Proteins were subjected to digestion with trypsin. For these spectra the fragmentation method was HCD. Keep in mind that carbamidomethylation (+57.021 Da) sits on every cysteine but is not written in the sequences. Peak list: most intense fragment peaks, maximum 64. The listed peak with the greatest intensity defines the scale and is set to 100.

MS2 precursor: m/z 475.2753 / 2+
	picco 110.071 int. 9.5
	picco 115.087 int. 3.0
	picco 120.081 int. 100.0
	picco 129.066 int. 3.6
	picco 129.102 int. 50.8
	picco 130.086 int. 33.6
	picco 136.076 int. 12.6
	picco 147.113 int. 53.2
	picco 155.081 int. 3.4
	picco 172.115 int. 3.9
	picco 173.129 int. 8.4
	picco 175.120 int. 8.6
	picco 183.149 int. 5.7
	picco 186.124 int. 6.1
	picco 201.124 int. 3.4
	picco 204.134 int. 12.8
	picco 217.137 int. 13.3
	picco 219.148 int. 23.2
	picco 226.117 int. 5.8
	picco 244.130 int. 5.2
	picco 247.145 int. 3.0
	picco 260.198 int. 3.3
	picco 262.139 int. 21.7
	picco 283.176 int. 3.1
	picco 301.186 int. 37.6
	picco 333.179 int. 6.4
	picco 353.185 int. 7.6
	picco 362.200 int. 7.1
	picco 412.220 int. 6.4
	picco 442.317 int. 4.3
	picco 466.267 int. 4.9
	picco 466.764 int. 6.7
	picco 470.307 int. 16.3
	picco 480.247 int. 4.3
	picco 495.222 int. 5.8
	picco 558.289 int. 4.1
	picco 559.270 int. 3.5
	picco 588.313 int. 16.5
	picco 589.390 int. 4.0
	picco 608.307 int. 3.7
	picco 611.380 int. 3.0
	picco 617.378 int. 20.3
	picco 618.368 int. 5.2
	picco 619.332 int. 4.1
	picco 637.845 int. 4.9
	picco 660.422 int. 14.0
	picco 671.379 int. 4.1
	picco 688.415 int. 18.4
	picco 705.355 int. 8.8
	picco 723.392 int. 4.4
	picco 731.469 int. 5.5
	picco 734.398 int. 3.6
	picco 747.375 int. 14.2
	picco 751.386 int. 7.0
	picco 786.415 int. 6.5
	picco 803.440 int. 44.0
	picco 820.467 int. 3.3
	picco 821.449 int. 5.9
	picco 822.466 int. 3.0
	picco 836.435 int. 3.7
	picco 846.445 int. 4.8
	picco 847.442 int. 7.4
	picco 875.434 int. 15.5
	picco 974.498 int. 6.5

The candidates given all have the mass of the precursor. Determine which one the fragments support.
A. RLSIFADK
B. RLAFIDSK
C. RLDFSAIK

Answer A: RLSIFADK. In terms of matched b and y ions, the counts are 8 for A, 2 for B and 4 for C.

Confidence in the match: 0.99
Annotation: 120.081 -> immonium F, 147.113 -> y1+, 129.102 -> y1-H2O+, 803.440 -> b7+, 130.086 -> y1-NH3+, 262.139 -> y2+, 617.378 -> b5+, 688.415 -> b6+, 470.307 -> b4+, 660.422 -> a6+, 173.129 -> int LS-CO, 466.764 -> precursor-NH3++, 786.415 -> b7-NH3+, 333.179 -> y3+, 244.130 -> y2-H2O+, 466.267 -> precursor-H2O++, 442.317 -> a4+, 480.247 -> y4+, 671.379 -> b6-NH3+, 201.124 -> int LS